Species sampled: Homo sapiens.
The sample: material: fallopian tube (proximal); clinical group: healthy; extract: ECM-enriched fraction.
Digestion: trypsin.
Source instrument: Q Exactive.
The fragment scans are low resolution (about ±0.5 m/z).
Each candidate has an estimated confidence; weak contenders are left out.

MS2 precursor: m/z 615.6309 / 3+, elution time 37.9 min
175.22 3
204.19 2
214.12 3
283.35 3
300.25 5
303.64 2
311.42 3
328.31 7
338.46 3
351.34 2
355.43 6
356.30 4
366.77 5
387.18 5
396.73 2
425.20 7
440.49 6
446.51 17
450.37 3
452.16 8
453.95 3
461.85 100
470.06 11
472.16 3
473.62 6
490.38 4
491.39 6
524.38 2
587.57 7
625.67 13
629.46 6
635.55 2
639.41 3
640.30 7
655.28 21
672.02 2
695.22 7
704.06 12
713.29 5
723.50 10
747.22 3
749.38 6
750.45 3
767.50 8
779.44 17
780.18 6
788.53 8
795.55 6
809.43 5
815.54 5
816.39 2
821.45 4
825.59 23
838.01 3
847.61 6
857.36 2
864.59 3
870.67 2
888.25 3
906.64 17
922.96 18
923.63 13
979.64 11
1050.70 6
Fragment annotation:
| m/z | ion |
|---|---|
| 204.19 | y_2 |
| 440.49 | b_5 |
| 461.85 | y_10++ |
| 490.38 | y_11++ |
| 655.28 | y_15++ or y_7 |
| 779.44 | y_18-H2O++ |
| 788.53 | y_18++ |
| 795.55 | b_9 |
| 825.59 | y_9 |
| 906.64 | b_11-NH3 |
| 923.63 | b_11 |
| 979.64 | y_11 |
| 1050.70 | y_12 |
Potential peptides:
  VGP[Oxidation]P[Oxidation]GPSGNAGPP[Oxidation]GP[Oxidation]P[Oxidation]GPAGK	15%
  VGP[Oxidation]P[Oxidation]GPSGNAGPP[Oxidation]GPP[Oxidation]GP[Oxidation]AGK	10%
Too few site-determining ions to place the modification firmly.